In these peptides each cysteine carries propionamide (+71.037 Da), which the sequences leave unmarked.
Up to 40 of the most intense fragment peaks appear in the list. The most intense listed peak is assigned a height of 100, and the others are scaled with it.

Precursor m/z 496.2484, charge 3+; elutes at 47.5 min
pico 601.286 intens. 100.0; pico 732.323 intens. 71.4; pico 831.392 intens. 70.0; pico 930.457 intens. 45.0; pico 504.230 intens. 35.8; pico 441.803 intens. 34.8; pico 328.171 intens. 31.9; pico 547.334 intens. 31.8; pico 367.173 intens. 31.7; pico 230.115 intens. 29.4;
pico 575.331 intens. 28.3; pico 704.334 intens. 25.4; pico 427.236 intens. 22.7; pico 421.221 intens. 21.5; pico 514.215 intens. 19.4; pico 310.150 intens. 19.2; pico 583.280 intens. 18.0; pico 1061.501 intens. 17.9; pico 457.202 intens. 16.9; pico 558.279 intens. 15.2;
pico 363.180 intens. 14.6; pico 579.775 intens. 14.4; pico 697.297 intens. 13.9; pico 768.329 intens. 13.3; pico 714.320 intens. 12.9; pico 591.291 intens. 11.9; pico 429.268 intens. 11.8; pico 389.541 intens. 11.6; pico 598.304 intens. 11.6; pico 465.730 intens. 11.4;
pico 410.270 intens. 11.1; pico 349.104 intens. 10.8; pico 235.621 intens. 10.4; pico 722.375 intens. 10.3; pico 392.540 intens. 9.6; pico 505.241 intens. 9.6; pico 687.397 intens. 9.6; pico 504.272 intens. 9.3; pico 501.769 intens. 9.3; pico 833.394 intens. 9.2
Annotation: {"310.150": "y(3)", "367.173": "y(4)", "504.230": "y(5)", "601.286": "y(6)", "732.323": "y(7)", "831.392": "y(8)", "930.457": "y(9)", "465.730": "y(9)^2", "1061.501": "y(10)", "579.775": "y(11)^2", "230.115": "b(2)", "328.171": "internal VPM", "427.236": "internal VPMV", "558.279": "internal PMVVM"}
Interpretation: TQVPMVVMPHGGPH, 99%
Chemical formula: C65H103N19O17S2; Monoisotopic mass: 1485.7221 Da; Precursor mass error: +0.9 ppm; Matched intensity: 57%; Bond coverage: 10 of 13; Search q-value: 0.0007; Species: Homo sapiens; Observed mass: 1485.723 Da; Residues whose order the peaks leave open: T1-Q2, G12-H14

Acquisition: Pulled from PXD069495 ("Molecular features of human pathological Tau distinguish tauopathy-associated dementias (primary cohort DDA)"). The sample is from Homo sapiens. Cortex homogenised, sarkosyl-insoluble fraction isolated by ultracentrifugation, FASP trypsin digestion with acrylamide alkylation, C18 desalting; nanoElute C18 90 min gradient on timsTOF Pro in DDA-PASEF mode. Conditions of this sample: material: cerebral cortex; clinical group: Alzheimer disease; extract: sarkosyl-insoluble fraction. Digestion of the proteins employed trypsin. Acquisition was done on timsTOF Pro.